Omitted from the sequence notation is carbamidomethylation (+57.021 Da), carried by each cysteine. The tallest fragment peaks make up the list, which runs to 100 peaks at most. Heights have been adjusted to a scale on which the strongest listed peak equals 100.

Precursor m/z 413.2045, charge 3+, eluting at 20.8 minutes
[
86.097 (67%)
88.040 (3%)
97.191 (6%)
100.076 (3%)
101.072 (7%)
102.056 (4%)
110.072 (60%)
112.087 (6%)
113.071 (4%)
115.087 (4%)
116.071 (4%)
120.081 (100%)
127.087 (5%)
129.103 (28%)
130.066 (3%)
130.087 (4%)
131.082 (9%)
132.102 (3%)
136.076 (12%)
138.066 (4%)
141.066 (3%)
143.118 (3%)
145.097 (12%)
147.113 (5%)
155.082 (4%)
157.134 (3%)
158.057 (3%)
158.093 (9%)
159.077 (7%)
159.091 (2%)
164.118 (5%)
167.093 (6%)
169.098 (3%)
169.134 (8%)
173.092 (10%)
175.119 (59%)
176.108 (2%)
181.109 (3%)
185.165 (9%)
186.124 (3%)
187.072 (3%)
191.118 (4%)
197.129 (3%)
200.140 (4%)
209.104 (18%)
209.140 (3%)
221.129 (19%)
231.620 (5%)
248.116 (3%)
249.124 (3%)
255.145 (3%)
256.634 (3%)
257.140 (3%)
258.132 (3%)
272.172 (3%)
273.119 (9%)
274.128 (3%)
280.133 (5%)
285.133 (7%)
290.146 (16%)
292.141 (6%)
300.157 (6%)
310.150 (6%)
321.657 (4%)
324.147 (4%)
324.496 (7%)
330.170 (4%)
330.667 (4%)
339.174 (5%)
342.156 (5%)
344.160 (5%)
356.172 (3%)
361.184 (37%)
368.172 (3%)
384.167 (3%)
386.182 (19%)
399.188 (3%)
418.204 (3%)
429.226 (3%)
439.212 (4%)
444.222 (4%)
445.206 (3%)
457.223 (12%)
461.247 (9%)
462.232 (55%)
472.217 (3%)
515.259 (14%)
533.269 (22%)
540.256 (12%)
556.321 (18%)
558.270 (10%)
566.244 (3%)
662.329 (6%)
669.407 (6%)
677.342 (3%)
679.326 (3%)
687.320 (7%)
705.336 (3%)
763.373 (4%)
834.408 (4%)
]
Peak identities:
mz,ion
88.040,imm D
110.072,imm H
112.087,imm R-NH3
120.081,imm F
145.097,int AT-CO
155.082,int AT-H2O
158.093,y1-NH3
159.077,int AD-CO
173.092,int AT
175.119,y1
181.109,int HA-CO
187.072,int AD
209.104,int HA
221.129,a2
231.620,y4^2+
249.124,b2
257.140,int FH-CO
258.132,y5-H2O^2+
273.119,y2-NH3
285.133,int FH
290.146,y2
292.141,int HAT-H2O
310.150,int HAT
344.160,y3-NH3
356.172,int FHA
361.184,y3
368.172,b3-H2O
386.182,b3
418.204,y8-NH3^2+
429.226,a4
439.212,b8^2+
444.222,y4-H2O
445.206,y4-NH3
457.223,b4
462.232,y4
515.259,y5-H2O
533.269,y5
540.256,b5-H2O
558.270,b5
662.329,y6-H2O
677.342,a6
687.320,b6-H2O
705.336,b6
763.373,y7-H2O
834.408,y8-H2O
Shortlist: {"TFHATFATADR": "secure, 99%"}
Modifications: none
Formula: C55H80N16O17
Theoretical neutral mass: 1236.5887 Da
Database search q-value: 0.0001
Neutral mass: 1236.592 Da
Order taken from the database: T1-F2

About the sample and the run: Digestion of the proteins employed trypsin. Acquired on Q Exactive HF.